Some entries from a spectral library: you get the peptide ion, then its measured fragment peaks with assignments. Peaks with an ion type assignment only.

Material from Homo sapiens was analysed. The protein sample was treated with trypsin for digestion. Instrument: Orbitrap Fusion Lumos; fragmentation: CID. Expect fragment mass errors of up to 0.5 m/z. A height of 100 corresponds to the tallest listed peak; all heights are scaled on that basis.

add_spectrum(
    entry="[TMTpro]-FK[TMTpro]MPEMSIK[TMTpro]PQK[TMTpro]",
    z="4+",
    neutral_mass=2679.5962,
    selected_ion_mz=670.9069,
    mz_array=np.array([508.47, 833.66, 676.46, 621.44, 555.02, 442.86, 787.19, 677.48, 744.00, 451.32, 720.53, 730.36, 687.05]),
    intensity_array=np.array([100, 89, 69, 43, 33, 30, 29, 26, 25, 23, 22, 13, 11]),
    assignment=["b3++", "y9++", "y3+", "b5++", "y4++", "b2++", "b8++", "y3+ isotope", "y11+++", "y1+", "y7++", "b7++", "b6++"]
)
Match probability: 99%